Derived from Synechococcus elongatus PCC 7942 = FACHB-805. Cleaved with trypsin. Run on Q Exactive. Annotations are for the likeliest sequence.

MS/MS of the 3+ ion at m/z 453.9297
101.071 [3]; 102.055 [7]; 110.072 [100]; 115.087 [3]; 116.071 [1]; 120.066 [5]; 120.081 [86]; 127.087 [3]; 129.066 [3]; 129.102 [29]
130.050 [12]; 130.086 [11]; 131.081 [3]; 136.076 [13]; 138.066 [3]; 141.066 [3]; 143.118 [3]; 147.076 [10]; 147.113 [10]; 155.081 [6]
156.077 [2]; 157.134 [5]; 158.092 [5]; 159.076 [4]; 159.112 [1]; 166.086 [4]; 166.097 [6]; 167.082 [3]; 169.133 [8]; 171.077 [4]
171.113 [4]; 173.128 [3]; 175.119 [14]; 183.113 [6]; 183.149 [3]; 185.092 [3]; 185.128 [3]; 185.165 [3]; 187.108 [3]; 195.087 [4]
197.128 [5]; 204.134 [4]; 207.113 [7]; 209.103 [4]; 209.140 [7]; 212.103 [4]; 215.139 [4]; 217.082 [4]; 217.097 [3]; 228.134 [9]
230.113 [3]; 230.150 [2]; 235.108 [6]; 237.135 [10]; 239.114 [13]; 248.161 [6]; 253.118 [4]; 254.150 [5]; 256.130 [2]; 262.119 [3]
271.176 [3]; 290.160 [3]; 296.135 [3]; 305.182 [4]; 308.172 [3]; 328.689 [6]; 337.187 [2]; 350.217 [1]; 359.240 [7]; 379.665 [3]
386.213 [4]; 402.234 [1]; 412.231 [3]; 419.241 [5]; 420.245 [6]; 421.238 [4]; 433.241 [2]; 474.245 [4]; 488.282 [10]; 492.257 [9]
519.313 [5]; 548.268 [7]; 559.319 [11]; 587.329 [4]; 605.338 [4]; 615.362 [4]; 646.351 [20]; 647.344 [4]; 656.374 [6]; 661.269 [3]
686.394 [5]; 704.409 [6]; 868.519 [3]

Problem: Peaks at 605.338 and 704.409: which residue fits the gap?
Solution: The step is 99.071; valine (V) has residue mass 99.068 and matches it.

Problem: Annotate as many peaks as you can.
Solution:
- 147.11: y1
- 248.16: y2
- 420.25: y4
- 519.31: y5
- 656.37: y6
- 328.69: y6 2+
- 868.52: y8
- 239.11: b2
- 296.14: b3
- 492.26: b5
- 605.34: b6
- 704.41: b7
- 421.24: b8 2+
- 129.10: y1-H2O
- 130.09: y1-NH3
- 230.15: y2-H2O
- 116.07: y2-NH3 2+
- 402.23: y4-H2O
- 474.25: b5-H2O
- 587.33: b6-H2O
- 686.39: b7-H2O
- 412.23: b8-H2O 2+
- 254.15: internal-GPV
- 256.13: internal-TGP
- 308.17: internal-HVA
- 350.22: internal-LVH
- 110.07: Imm-H

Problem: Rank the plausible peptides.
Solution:
1) HTGPVLVHVATTK, probability 99%

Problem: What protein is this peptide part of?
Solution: 1-deoxy-D-xylulose-5-phosphate synthase (dxs, Q8GAA0), residues 271 to 283; the same sequence is also encoded elsewhere (other genes: 1).

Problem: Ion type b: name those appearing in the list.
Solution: b2, b3, b5, b6, b7 and b8.

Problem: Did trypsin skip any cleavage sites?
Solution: No, none.